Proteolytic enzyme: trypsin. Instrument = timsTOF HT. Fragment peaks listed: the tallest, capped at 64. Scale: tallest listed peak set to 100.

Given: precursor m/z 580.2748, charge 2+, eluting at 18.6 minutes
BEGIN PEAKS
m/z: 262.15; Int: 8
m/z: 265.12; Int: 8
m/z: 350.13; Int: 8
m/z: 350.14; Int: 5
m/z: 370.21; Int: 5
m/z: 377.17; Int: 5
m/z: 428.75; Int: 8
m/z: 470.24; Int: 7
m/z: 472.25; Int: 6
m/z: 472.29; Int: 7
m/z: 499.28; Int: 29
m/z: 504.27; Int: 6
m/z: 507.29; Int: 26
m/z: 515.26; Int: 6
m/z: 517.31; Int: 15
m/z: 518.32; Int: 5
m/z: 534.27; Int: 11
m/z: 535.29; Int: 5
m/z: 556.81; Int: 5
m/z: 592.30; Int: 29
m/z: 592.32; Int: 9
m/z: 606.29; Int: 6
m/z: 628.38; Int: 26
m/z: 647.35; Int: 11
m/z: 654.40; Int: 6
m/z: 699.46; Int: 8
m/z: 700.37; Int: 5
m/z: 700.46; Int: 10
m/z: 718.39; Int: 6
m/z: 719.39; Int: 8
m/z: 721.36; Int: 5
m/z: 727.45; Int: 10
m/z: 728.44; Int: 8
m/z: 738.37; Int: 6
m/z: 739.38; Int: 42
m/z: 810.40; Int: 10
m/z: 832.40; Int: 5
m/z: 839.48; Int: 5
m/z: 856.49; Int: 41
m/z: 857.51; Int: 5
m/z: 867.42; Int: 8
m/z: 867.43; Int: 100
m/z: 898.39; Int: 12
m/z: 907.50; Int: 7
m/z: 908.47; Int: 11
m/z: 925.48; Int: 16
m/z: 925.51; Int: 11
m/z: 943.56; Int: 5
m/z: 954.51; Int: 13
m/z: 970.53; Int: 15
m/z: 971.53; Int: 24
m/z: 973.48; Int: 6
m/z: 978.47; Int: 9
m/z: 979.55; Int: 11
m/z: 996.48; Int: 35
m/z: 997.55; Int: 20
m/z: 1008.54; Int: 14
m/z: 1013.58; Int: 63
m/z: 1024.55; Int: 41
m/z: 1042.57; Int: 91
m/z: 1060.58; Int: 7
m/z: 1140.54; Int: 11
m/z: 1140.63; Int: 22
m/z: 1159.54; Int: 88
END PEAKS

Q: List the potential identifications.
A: YEGAFSKDSR, probability 99%

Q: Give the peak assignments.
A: 262.15 = y2; 265.12 = a2; 350.13 = b3; 377.17 = y3; 592.30 = y5; 721.36 = y6-H2O; 739.38 = y6; 810.40 = y7; 867.43 = y8; 898.39 = b8; 978.47 = y9-H2O; 996.48 = y9

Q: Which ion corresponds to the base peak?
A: m/z: 867.43 | Ion: y8 | Description: the last 8 residues (GAFSKDSR), charge 1+